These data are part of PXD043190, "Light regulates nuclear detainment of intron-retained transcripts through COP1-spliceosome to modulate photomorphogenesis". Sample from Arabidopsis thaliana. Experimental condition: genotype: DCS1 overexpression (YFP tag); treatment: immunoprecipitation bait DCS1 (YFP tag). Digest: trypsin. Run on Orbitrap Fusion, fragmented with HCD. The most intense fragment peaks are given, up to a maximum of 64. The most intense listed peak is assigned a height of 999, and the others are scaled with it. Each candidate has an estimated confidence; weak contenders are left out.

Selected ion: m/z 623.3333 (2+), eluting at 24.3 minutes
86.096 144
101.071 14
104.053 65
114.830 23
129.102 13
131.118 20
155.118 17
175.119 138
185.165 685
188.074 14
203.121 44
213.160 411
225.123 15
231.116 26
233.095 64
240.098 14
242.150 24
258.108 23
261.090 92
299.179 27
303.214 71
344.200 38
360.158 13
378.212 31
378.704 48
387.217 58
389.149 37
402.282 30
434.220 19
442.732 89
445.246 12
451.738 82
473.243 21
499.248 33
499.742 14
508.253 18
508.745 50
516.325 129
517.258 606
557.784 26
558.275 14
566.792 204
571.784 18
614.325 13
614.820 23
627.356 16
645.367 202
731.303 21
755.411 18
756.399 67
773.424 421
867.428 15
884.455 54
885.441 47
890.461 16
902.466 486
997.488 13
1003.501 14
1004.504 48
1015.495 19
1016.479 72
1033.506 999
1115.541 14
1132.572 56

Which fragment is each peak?
ion	m/z
y1	175.12
y2	303.21
y3	402.28
y4	516.33
y5	645.37
y6	773.42
y6(2+)	387.22
y7	902.47
y7(2+)	451.74
y8	1033.51
y8(2+)	517.26
y9	1132.57
y9(2+)	566.79
b2	213.16
b3	344.20
b4	473.24
y5-18	627.36
y6-18	755.41
y6-17	756.40
y6-18(2+)	378.21
y6-17(2+)	378.70
y7-18	884.46
y7-17	885.44
y7-18(2+)	442.73
y8-18	1015.50
y8-17	1016.48
y8-18(2+)	508.25
y8-17(2+)	508.75
y9-17	1115.54
y9-18(2+)	557.78
y9-17(2+)	558.28
a2	185.17
a4	445.25
parent-18(2+)	614.33
parent-17(2+)	614.82
internal-VM-28	203.12
internal-VM	231.12
internal-ME-28	233.10
internal-EQ-18	240.10
internal-EQ	258.11
internal-ME	261.09
internal-VME	360.16
internal-MEQ	389.15
L/I immonium	86.10
Q immonium	101.07
M immonium	104.05

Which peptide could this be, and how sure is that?
LVMEQENVKR (near certain)

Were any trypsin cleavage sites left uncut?
Cleavage was missed after K9, for a total of 1.

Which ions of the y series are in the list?
y1, y2, y3, y4, y5, y6, y7, y8 and y9.

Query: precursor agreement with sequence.
A theoretical m/z of 623.3346 puts the error at -2.1 ppm.

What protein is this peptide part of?
Ribulose bisphosphate carboxylase/oxygenase activase, chloroplastic (RCA, P10896), residues 400 to 409; the same sequence is also encoded elsewhere (other genes: 1).